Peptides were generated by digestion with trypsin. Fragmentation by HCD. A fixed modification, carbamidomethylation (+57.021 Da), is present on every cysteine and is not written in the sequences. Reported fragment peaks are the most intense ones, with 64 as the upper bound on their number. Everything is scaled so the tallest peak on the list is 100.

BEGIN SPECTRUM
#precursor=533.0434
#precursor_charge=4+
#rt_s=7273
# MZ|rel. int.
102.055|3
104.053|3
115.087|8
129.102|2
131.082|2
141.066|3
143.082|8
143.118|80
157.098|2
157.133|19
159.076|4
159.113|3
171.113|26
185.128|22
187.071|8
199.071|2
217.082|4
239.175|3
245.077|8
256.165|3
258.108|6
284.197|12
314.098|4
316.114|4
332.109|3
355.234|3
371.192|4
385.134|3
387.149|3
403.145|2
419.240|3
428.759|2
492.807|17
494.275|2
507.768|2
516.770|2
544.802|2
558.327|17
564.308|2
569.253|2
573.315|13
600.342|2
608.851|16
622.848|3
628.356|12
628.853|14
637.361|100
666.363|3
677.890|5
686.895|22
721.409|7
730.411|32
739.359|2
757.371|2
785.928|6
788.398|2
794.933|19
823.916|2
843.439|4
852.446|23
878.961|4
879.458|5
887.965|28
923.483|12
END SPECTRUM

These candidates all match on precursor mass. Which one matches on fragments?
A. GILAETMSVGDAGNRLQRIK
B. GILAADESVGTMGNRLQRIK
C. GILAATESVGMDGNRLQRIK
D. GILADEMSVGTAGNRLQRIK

GILAADESVGTMGNRLQRIK, labeled B.

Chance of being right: 99%
Peak annotations:
- 492.807: y8++
- 558.327: y9++ +M
- 608.851: y10++ +T
- 637.361: y11++ +G
- 686.895: y12++ +V
- 730.411: y13++ +S
- 794.933: y14++ +E
- 852.446: y15++ +D
- 887.965: y16++ +A
- 923.483: y17++ +A
- 171.113: b2 +GI
- 284.197: b3 +L
- 355.234: b4 +A
- 757.371: b8
- 129.102: y1-H2O
- 600.342: y10-NH3++
- 628.356: y11-H2O++
- 628.853: y11-NH3++
- 677.890: y12-H2O++
- 721.409: y13-H2O++
- 785.928: y14-H2O++
- 843.439: y15-H2O++
- 878.961: y16-H2O++
- 879.458: y16-NH3++
- 739.359: b8-H2O
- 143.118: a2
- 115.087: int(AA-CO)
- 131.082: int(GT-CO)
- 141.066: int(GT-H2O)
- 143.082: int(AA)
- 157.098: int(VG)
- 157.133: int(LA-CO)
- 159.076: int(GT)
- 185.128: int(LA)
- 187.071: int(AD)
- 199.071: int(ES-H2O)
- 217.082: int(ES)
- 245.077: int(DE)
- 256.165: int(LAA)
- 258.108: int(AAD)
- 314.098: int(DES-H2O)
- 316.114: int(ADE)
- 332.109: int(DES)
- 371.192: int(LAAD)
- 387.149: int(AADE)
- 403.145: int(ADES)
- 102.055: imm(E)
- 104.053: imm(M)